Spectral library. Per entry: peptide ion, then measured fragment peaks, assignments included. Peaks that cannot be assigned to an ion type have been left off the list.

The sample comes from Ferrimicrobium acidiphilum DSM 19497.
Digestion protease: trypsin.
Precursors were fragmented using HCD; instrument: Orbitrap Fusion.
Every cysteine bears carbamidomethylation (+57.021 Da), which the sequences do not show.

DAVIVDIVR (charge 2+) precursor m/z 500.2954
159.0763, Intensität 13 a2
175.1191, Intensität 3 y1
185.1648, Intensität 10 int VI-28
187.0714, Intensität 33 b2
213.1597, Intensität 8 int VI
258.1446, Intensität 4 a3
274.1880, Intensität 1 y2
286.1400, Intensität 36 b3
328.1869, Intensität 2 int IVD
387.2716, Intensität 9 y3
399.2242, Intensität 5 b4
407.2604, Intensität 2 y7^2
502.2995, Intensität 24 y4
601.3674, Intensität 76 y5
714.4516, Intensität 100 y6
813.5201, Intensität 17 y7
ID confidence: 0.99

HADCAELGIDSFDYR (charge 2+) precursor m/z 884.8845
175.1182, Intensität 7 y1
181.1069, Intensität 18 a2
209.1030, Intensität 69 b2
306.1183, Intensität 12 b3-18
324.1289, Intensität 24 b3
338.1822, Intensität 100 y2
484.1604, Intensität 16 b4
555.1989, Intensität 20 b5
684.2416, Intensität 33 b6
687.3097, Intensität 47 y5
797.3235, Intensität 42 b7
802.3410, Intensität 23 y6
854.3485, Intensität 11 b8
875.8807, Intensität 53 p-18^2
915.4299, Intensität 9 y7
967.4301, Intensität 17 b9
972.4431, Intensität 71 y8
1082.4503, Intensität 26 b10
1085.5262, Intensität 41 y9
1214.5731, Intensität 21 y10
1285.6071, Intensität 19 y11
1431.5820, Intensität 68 b13
1445.6333, Intensität 30 y12
1560.6604, Intensität 90 y13
1631.6931, Intensität 30 y14
1632.6970, Intensität 33 y14 M+1
ID confidence: 0.99

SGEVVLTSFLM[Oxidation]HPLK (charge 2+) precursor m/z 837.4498
145.0603, Intensität 8 b2
274.1040, Intensität 53 b3
345.1782, Intensität 13 a4
357.2498, Intensität 18 y3
373.1722, Intensität 56 b4
444.2482, Intensität 14 a5
472.2407, Intensität 33 b5
494.3127, Intensität 12 y4
641.3463, Intensität 16 y5
754.4260, Intensität 12 y6
805.4543, Intensität 9 p-64^2
901.4979, Intensität 17 y7
924.5261, Intensität 13 y8-64
988.5281, Intensität 50 y8
1025.5830, Intensität 30 y9-64
1071.5620, Intensität 9 y9-18
1089.5806, Intensität 90 y9
1138.6595, Intensität 31 y10-64
1202.6631, Intensität 100 y10
1237.7307, Intensität 17 y11-64
1301.7427, Intensität 34 y11
ID confidence: 0.99

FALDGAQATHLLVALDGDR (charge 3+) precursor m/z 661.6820
191.1181, Intensität 23 a2
219.1133, Intensität 35 b2
347.1668, Intensität 13 y3
462.1987, Intensität 7 y4
554.8103, Intensität 6 y10^2
575.2755, Intensität 7 b6
646.3209, Intensität 19 y6
696.3649, Intensität 8 b14-17^2
704.8894, Intensität 12 b14^2
745.3893, Intensität 21 y7
768.9144, Intensität 40 y15^2
817.4256, Intensität 7 y16-18^2
826.4284, Intensität 74 y16^2
858.4769, Intensität 21 y8
873.9648, Intensität 8 y17-18^2
882.9684, Intensität 100 y17^2
918.4888, Intensität 27 y18^2
971.5532, Intensität 12 y9
1108.6129, Intensität 12 y10
1209.6598, Intensität 10 y11
1238.6437, Intensität 7 b12
1280.6899, Intensität 7 y12
ID confidence: 0.99